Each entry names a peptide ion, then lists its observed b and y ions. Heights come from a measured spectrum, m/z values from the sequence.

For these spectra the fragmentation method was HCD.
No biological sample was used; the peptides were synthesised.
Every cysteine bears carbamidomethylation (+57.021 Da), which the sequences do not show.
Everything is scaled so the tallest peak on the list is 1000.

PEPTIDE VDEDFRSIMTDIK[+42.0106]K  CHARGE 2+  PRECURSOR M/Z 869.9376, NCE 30
147.113(340) y1
215.103(30) b2
317.218(1000) y2
430.302(340) y3
545.329(50) y4
640.855(460) y10²⁺
646.377(150) y5
655.290(100) b11²⁺
698.369(120) y11²⁺
762.342(30) b6
762.890(410) y12²⁺
962.458(100) b8
977.534(40) y8
1093.498(100) b9
1194.546(90) b10
1309.573(760) b11
1422.657(330) b12
1592.762(140) b13

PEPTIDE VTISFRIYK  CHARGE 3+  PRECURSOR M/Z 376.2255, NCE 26
147.113(90) y1
201.123(120) b2
310.176(50) y2
363.719(20) y5²⁺
407.235(230) y6²⁺
463.777(430) y7²⁺
514.300(440) y8²⁺
579.361(30) y4
726.430(120) y5
813.462(1000) y6
926.546(20) y7

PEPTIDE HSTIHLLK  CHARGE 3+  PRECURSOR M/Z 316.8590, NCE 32
147.113(880) y1
187.144(130) y3²⁺
225.098(730) b2
255.674(140) y4²⁺
260.197(450) y2
288.648(710) b5²⁺
326.146(360) b3
373.281(260) y3
439.230(1000) b4
576.289(350) b5

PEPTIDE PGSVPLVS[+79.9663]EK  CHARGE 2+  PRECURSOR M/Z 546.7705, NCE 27
147.113(240) y1
155.081(300) b2
242.114(480) b3
276.155(70) y2
341.182(650) b4
438.235(30) b5
443.154(110) y3
551.319(70) b6
650.387(60) b7
752.359(1000) y6
851.427(70) y7
938.459(80) y8
995.481(180) y9

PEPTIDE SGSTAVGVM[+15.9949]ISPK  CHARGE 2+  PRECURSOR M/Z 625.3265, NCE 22
145.061(20) b2
147.113(10) y1
232.093(50) b3
244.166(180) y2
331.198(180) y3
333.140(60) b4
404.178(320) b5
423.741(20) y8²⁺
444.282(40) y4
503.246(320) b6
509.784(70) y10²⁺
553.300(60) y11²⁺
560.267(40) b7
591.317(120) y5
659.336(50) b8
690.385(110) y6
747.407(1000) y7
806.371(20) b9
846.475(600) y8
917.512(220) y9
919.455(70) b10
1006.487(70) b11
1018.560(50) y10

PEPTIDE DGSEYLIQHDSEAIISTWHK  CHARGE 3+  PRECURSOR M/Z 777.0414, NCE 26
147.113(90) y1
173.056(120) b2
260.088(120) b3
284.172(150) y2
386.211(120) y6²⁺
389.130(130) b4
442.753(140) y7²⁺
470.251(80) y3
478.272(80) y8²⁺
552.194(120) b5
571.299(130) y4
623.273(30) b11²⁺
658.331(680) y5
665.278(170) b6
687.794(240) b12²⁺
712.352(250) y12²⁺
723.313(370) b13²⁺
771.415(1000) y6
778.362(70) b7
779.855(100) b14²⁺
832.923(560) y14²⁺
884.499(360) y7
889.465(560) y15²⁺
955.536(160) y8
970.997(670) y16²⁺
1035.518(200) y17²⁺
1079.034(100) y18²⁺
1084.579(70) y9
1092.006(40) b19²⁺
1171.611(40) y10
1286.638(40) y11
1374.581(80) b12
1423.696(30) y12
1445.618(230) b13
1558.702(70) b14

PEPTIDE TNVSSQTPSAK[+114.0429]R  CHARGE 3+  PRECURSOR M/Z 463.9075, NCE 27
175.119(30) y1
216.098(390) b2
315.166(80) b3
336.693(430) y5²⁺
387.217(30) y6²⁺
402.198(50) b4
417.257(30) y2
488.294(50) y3
494.762(30) y8²⁺
538.278(90) y9²⁺
575.326(170) y4
587.812(70) y10²⁺
617.289(70) b6
672.379(1000) y5
718.337(40) b7
773.426(190) y6
815.389(60) b8
901.485(20) y7
988.517(20) y8
1075.549(20) y9

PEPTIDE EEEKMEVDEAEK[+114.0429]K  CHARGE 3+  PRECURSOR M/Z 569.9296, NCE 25
147.113(60) y1
195.129(30) y2²⁺
259.092(90) b2
259.650(20) y3²⁺
295.169(150) y4²⁺
359.690(80) y5²⁺
389.251(320) y2
417.204(330) y6²⁺
466.738(130) y7²⁺
495.708(40) b8²⁺
516.230(10) b4
518.293(620) y3
531.259(30) y8²⁺
560.229(100) b9²⁺
589.330(1000) y4
595.748(30) b10²⁺
596.779(40) y9²⁺
647.271(20) b5
660.827(150) y10²⁺
718.373(510) y5
725.348(450) y11²⁺
776.313(160) b6
781.338(60) b12²⁺
789.869(90) y12²⁺
833.400(750) y6
875.382(100) b7
932.468(60) y7
990.408(120) b8
1190.488(10) b10
1192.551(10) y9

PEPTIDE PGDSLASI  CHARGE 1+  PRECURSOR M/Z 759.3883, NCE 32
132.102(10) y1
155.081(70) b2
219.134(60) y2
270.108(1000) b3
290.171(20) y3
357.140(590) b4
470.225(380) b5
541.262(330) b6
628.294(140) b7

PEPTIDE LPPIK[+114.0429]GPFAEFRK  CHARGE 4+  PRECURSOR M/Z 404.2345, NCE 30
147.113(30) y1
211.144(430) b2
225.645(110) y3²⁺
290.166(20) y4²⁺
298.833(60) y7³⁺
303.214(50) y2
308.197(130) b3
325.685(170) y5²⁺
332.213(20) b5²⁺
399.219(140) y6²⁺
421.281(20) b4
447.745(320) y7²⁺
450.282(510) y3
468.598(290) y11³⁺
476.256(400) y8²⁺
500.949(120) y12³⁺
579.325(600) y4
597.325(180) y9²⁺
650.362(1000) y5
653.867(50) y10²⁺
702.393(120) y11²⁺
797.430(400) y6
894.483(110) y7
951.505(240) y8

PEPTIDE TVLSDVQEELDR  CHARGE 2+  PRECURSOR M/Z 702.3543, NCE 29
175.119(130) y1
201.123(860) b2
314.207(130) b3
403.230(40) y3
532.273(50) y4
602.296(250) y10²⁺
661.315(210) y5
789.374(440) y6
888.442(300) y7
1003.469(340) y8
1090.501(1000) y9
1203.585(950) y10

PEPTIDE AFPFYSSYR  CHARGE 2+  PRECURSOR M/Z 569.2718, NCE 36
175.119(90) y1
219.113(60) b2
338.182(20) y2
425.214(60) y3
460.219(110) y7²⁺
512.246(300) y4
675.310(1000) y5
822.378(770) y6
919.431(590) y7